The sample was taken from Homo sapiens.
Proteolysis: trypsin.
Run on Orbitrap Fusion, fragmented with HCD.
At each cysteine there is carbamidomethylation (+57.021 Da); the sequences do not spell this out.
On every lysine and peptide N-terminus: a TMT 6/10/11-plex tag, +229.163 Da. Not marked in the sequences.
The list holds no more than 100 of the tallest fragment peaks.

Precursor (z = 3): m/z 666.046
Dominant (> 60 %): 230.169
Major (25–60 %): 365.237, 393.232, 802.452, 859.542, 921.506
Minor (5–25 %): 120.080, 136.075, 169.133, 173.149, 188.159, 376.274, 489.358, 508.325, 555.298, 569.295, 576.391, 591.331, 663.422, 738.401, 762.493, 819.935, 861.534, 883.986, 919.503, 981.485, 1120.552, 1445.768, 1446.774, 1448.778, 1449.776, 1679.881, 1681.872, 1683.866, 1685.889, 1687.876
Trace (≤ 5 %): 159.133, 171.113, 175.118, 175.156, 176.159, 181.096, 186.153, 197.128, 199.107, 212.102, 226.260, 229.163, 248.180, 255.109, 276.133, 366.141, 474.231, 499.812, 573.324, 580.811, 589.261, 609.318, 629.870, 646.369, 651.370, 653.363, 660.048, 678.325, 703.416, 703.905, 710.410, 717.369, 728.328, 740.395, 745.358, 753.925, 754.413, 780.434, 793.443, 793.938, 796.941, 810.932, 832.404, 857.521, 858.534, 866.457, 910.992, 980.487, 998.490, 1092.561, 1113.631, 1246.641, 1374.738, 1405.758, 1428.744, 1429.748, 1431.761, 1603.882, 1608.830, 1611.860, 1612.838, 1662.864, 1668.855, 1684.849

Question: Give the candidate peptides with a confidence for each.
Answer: YPTFQDRPVSSLK - 0.99

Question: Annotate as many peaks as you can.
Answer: 376.274: y(1) +K, 489.358: y(2) +L, 576.391: y(3) +S, 663.422: y(4) +S, 762.493: y(5) +V, 859.542: y(6) +P, 508.325: y(7)++ +R, 629.870: y(9)++ +QD, 753.925: y(11)++ +TF, 1603.882: y(12) +P, 802.452: y(12)++, 393.232: b(1) +Y, 591.331: b(3) +PT, 738.401: b(4) +F, 866.457: b(5) +Q, 981.485: b(6) +D, 569.295: b(7)++ +R, 810.932: b(12)++, 499.812: y(7)-NH3++, 793.443: y(12)-H2O++, 793.938: y(12)-NH3++, 573.324: b(3)-H2O, 1120.552: b(7)-NH3, 365.237: a(1), 710.410: a(4), 660.048: prec-H2O+++, 169.133: internal-PV-CO, 171.113: internal-PT-CO, 181.096: internal-PT-H2O, 197.128: internal-PV, 199.107: internal-PT, 276.133: internal-FQ, 474.231: internal-PTFQ, 589.261: internal-PTFQD, 745.358: internal-PTFQDR, 120.080: imm. F, 136.075: imm. Y, 230.169: intact tag

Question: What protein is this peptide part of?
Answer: SH3 domain-binding protein 4 (SH3BP4, Q9P0V3), residues 645 to 657.

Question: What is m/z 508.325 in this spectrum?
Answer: What appears at m/z 508.325 is y(7)++, namely the last 7 residues (RPVSSLK), charge 2+.

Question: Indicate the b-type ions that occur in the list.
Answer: b1, b3, b4, b5, b6, b7 and b12.